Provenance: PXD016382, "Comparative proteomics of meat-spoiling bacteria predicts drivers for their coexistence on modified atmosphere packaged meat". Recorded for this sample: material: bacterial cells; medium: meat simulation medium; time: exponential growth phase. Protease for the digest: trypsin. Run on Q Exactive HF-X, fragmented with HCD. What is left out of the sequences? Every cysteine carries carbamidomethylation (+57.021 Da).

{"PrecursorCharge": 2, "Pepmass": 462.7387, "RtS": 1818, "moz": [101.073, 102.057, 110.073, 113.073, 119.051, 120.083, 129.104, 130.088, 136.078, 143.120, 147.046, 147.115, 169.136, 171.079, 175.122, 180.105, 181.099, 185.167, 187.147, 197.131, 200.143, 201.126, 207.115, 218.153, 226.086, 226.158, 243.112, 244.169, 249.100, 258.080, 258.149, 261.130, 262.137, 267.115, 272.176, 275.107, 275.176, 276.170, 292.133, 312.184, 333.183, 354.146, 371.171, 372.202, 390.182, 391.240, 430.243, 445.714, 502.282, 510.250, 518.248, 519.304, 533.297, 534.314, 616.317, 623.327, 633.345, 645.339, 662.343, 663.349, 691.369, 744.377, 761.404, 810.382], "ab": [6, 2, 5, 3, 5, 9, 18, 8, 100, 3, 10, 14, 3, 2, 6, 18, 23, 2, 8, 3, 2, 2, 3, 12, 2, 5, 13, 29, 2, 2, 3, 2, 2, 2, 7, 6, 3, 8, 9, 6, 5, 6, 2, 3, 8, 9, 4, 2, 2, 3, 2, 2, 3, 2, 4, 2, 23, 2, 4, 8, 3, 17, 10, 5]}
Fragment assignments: Y immonium (136.078), y2+ (244.169), y5+ (633.345), y1-H2O+ (129.104), y6-NH3+ (744.377), y1+ (147.115), int QN (243.112), y6+ (761.404), b2+ (292.133), F immonium (120.083), y3+ (391.240), y1-NH3+ (130.088), int NQF (390.182), Q immonium (101.073), b2-NH3+ (275.107), y2-H2O+ (226.158), y5-NH3+ (616.317), y4+ (519.304), int QNQ (371.171)
Proposed sequence: YQNQFPK
Estimated confidence: confident, 99%
Theoretical neutral mass: 923.4501 Da; Mass error: +13.8 ppm; Intensity explained: 58%; Backbone bonds with an ion: 6 of 6; Residues whose order the peaks leave open: none